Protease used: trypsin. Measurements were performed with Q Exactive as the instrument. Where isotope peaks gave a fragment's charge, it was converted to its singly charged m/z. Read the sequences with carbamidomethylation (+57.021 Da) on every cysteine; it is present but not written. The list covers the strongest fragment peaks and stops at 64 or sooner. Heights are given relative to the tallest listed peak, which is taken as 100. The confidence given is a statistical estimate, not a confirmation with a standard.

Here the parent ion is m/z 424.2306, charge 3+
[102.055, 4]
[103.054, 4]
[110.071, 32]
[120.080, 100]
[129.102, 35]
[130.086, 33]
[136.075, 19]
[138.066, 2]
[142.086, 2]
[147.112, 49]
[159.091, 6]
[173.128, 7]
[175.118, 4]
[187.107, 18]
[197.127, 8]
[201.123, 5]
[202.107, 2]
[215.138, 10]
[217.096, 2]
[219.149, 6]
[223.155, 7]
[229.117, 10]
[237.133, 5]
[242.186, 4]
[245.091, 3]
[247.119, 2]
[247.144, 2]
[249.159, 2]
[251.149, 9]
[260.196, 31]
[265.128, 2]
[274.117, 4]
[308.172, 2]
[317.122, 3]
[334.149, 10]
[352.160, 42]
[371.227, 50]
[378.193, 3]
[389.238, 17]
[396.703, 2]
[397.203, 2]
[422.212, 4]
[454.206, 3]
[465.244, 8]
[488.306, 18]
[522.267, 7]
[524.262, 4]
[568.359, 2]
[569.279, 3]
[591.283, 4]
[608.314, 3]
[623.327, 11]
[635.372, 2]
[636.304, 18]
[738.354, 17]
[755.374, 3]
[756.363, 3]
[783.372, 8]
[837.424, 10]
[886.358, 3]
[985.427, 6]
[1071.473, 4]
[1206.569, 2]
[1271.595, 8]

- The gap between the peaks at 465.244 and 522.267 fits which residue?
  The observed gap, 57.023, agrees with the residue mass of glycine (G), 57.021.

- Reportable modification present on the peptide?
  No, nothing to report.

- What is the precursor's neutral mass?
  (m/z − 1.00728) × 3 = 1269.670 Da.

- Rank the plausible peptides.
  DVHIGNFVELK
Reliability: 99%

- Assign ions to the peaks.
  m/z 102.055: E immonium
m/z 110.071: H immonium
m/z 120.080: F immonium
m/z 129.102: y1-H2O
m/z 130.086: y1-NH3
m/z 147.112: y1
m/z 187.107: a2
m/z 201.123: int VE-CO
m/z 219.149: int FV-CO
m/z 223.155: int HI-CO
m/z 229.117: int VE
m/z 237.133: int VH
m/z 242.186: y2-H2O
m/z 247.144: int FV
m/z 251.149: int HI
m/z 260.196: y2
m/z 308.172: int HIG
m/z 334.149: b3-H2O
m/z 352.160: b3
m/z 371.227: y3-H2O
m/z 389.238: y3
m/z 422.212: int HIGN
m/z 465.244: b4
m/z 488.306: y4
m/z 522.267: b5
m/z 608.314: a6
m/z 635.372: y5
m/z 636.304: b6
m/z 783.372: b7

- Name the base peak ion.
  That peak, m/z 120.080, is F immonium: the immonium ion of phenylalanine.

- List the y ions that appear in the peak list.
  y1, y2, y3, y4 and y5.

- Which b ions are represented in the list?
  b3, b4, b5, b6 and b7.

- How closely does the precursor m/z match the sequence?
  -1.4 ppm, based on a calculated m/z of 424.2312.